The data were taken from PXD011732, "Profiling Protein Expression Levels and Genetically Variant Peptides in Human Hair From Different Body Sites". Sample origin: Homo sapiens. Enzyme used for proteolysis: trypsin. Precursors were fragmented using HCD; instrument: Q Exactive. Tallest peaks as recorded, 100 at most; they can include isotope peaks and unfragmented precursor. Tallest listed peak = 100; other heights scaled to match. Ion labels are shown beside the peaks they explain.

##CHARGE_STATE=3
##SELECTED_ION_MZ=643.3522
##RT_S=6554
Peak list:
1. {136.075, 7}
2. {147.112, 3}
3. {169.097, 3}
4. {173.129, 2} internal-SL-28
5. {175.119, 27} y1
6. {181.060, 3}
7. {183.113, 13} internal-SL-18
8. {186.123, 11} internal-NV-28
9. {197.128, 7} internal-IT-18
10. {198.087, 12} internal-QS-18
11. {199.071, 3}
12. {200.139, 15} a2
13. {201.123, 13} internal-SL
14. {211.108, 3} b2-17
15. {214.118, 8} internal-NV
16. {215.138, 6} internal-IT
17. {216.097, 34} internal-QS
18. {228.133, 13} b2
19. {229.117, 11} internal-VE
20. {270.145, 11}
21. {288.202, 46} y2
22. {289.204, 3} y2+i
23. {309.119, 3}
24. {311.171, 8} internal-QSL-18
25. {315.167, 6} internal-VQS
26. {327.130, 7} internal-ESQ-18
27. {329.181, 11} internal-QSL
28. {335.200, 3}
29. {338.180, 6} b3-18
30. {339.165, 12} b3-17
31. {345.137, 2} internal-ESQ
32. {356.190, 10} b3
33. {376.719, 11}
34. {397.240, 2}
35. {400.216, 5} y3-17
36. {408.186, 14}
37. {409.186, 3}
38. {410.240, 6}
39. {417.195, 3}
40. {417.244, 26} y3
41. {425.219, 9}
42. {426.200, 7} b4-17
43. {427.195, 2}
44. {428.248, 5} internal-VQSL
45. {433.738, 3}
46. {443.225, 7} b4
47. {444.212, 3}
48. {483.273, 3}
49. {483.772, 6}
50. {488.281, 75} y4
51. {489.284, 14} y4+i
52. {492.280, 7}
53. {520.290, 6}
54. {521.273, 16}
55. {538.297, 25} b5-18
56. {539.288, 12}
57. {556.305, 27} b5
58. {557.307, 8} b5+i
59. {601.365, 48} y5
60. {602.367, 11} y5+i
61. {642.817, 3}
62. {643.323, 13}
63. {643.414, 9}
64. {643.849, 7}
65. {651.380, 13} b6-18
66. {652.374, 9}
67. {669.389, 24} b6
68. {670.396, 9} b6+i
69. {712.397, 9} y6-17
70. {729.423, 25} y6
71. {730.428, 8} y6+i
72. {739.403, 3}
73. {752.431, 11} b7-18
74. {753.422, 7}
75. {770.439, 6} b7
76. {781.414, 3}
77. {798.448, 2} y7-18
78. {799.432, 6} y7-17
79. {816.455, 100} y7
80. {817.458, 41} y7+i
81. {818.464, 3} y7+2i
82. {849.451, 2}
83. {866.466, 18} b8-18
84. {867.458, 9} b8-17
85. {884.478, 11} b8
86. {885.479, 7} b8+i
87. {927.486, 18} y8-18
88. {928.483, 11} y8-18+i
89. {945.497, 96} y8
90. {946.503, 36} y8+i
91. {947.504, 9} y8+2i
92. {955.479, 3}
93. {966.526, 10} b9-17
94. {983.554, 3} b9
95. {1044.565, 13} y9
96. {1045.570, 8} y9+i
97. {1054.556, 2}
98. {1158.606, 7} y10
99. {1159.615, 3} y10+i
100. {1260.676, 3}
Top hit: QVQSLITNVESQLAEIR
Match probability: 99%
Modifications: none; Elemental formula: C82H142N24O29; Calculated mass: 1927.0375 Da; Error: -1.4 ppm; Explained intensity: 84%; Bond coverage: 15 of 16; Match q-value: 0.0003; Order taken from the database: Q1-V2